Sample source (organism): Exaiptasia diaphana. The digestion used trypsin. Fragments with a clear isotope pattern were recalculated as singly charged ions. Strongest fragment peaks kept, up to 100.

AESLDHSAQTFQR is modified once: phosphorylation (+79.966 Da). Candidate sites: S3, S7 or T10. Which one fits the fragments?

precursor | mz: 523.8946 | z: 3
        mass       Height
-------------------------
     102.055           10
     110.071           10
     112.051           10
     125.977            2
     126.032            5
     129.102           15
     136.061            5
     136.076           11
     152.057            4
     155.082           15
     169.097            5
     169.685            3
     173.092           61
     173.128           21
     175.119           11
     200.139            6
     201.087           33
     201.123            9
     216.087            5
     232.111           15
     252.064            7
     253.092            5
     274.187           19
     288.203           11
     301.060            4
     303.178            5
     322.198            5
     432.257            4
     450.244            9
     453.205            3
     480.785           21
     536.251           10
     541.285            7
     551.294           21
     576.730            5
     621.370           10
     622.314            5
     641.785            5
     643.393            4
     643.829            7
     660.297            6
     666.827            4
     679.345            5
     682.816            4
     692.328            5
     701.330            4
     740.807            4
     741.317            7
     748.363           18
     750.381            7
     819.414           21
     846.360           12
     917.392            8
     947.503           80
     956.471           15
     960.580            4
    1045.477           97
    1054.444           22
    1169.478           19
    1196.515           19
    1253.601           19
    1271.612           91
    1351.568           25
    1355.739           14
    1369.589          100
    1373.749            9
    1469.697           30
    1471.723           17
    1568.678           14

With the modification at S7, the peptide reads AESLDHS[Phospho]AQTFQR. Checked against y4+ at 551.294, y5+ at 679.345 and y6+ at 750.381: S7 fits, no fit for T10. A modification at S7 accounts for y10++ at 641.785, y7+ at 917.392 and y8+ at 1054.444, whereas one at S3 does not.

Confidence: very high
What each peak is: 102.06 -> Imm-E, 110.07 -> Imm-H, 173.09 -> a2+, 173.13 -> internal SL-CO, 175.12 -> y1+, 201.09 -> b2+, 201.12 -> internal SL, 253.09 -> internal DH, 303.18 -> y2+, 450.24 -> y3+, 453.21 -> internal SLDH, 536.25 -> y9-H3PO4++, 551.29 -> y4+, 576.73 -> y9-NH3++, 641.79 -> y10++, 679.35 -> y5+, 740.81 -> y12-H2O++, 741.32 -> y12-NH3++, 750.38 -> y6+, 819.41 -> y7-H3PO4+, 917.39 -> y7+, 956.47 -> y8-H3PO4+, 1054.44 -> y8+, 1169.48 -> y9+, 1271.61 -> y11-H3PO4+, 1351.57 -> y11-H2O+, 1369.59 -> y11+